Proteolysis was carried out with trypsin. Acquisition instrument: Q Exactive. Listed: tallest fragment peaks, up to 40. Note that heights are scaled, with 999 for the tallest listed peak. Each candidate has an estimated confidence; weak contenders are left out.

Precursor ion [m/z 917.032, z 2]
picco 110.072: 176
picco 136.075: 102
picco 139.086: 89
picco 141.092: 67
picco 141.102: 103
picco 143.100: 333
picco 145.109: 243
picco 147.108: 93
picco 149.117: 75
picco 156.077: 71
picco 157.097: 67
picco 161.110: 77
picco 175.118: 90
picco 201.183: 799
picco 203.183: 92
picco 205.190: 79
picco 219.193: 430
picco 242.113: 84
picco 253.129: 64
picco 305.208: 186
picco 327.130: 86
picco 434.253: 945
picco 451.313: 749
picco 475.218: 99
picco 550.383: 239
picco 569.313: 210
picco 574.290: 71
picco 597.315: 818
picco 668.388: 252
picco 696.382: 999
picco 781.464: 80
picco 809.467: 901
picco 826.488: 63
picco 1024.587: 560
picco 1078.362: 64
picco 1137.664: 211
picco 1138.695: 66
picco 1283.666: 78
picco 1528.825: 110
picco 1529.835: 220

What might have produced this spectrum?
1. (itraq8)-EYVLPTFEVK(itraq8) [0.99]

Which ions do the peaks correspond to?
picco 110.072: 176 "?"
picco 136.075: 102 "imm. Y"
picco 139.086: 89 "?"
picco 141.092: 67 "?"
picco 141.102: 103 "?"
picco 143.100: 333 "?"
picco 145.109: 243 "?"
picco 147.108: 93 "?"
picco 149.117: 75 "?"
picco 156.077: 71 "?"
picco 157.097: 67 "?"
picco 161.110: 77 "?"
picco 175.118: 90 "?"
picco 201.183: 799 "?"
picco 203.183: 92 "?"
picco 205.190: 79 "?"
picco 219.193: 430 "?"
picco 242.113: 84 "?"
picco 253.129: 64 "?"
picco 305.208: 186 "intact tag"
picco 327.130: 86 "?"
picco 434.253: 945 "b1"
picco 451.313: 749 "y1"
picco 475.218: 99 "int. PTFE"
picco 550.383: 239 "y2"
picco 569.313: 210 "a2"
picco 574.290: 71 "?"
picco 597.315: 818 "b2"
picco 668.388: 252 "a3"
picco 696.382: 999 "b3"
picco 781.464: 80 "a4"
picco 809.467: 901 "b4"
picco 826.488: 63 "y4"
picco 1024.587: 560 "y6"
picco 1078.362: 64 "?"
picco 1137.664: 211 "y7"
picco 1138.695: 66 "?"
picco 1283.666: 78 "b8"
picco 1528.825: 110 "?"
picco 1529.835: 220 "?"